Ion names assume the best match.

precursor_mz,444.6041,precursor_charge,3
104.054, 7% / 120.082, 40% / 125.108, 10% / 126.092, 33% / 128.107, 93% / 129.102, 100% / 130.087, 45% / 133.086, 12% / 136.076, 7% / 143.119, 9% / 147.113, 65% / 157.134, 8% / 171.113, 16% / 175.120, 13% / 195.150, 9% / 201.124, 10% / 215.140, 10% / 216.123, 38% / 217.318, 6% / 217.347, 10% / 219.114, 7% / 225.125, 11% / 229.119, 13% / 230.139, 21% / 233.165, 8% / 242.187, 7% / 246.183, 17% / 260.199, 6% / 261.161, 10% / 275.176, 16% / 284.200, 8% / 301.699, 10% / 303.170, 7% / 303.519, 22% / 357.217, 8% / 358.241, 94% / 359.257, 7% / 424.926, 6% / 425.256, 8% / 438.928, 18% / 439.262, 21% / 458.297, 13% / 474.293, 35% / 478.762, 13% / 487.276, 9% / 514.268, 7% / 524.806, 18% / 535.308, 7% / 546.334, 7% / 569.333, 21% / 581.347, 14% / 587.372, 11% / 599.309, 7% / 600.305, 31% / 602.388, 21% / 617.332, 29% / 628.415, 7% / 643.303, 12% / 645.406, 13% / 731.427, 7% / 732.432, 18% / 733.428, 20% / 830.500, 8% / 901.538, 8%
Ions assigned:
* 147.113 = y1 +K
* 246.183 = y2 +V
* 474.293 = y4 +DI
* 602.388 = y5 +K
* 301.699 = y5 2+
* 358.241 = y6 2+ +L
* 830.500 = y7 +D
* 901.538 = y8 +A
* 524.806 = y9 2+ +F
* 581.347 = y10 2+ +L
* 171.113 = b1 +[+42.0106]-K
* 284.200 = b2 +L
* 617.332 = b5 +FAD
* 487.276 = b8 2+ +LKD
* 129.102 = y1-H2O
* 130.087 = y1-NH3
* 600.305 = b5-NH3
* 478.762 = b8-NH3 2+
* 143.119 = a1
* 438.928 = prec-NH3 3+
* 201.124 = internal-DL-CO
* 219.114 = internal-FA
* 229.119 = internal-DL
* 233.165 = internal-LF-CO
* 242.187 = internal-LK
* 261.161 = internal-LF
* 357.217 = internal-DLK
* 120.082 = immonium F
* 439.262 = prec-NH3 3+ 13C
Interpretation: [+42.0106]-KLFADLKDIVK
Estimated probability: 90%
Modifications: acetylation on the N-terminus
Monoisotopic mass: 1330.7860 Da
Error: +3.3 ppm
Share of listed intensity explained: 58%
Cleavages seen: 10 of 10
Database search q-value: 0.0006
Observed mass: 1330.790 Da

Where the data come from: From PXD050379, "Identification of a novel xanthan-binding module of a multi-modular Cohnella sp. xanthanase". Taxon: Cohnella sp. Recorded for this sample: strain: 56 VKM B-36720; genome: JAZDQE000000000; material: culture supernatant (secretome); extract: in-gel tryptic digest. The proteins underwent trypsin digestion. For these measurements the instrument was Q Exactive HF and fragmentation was done by HCD.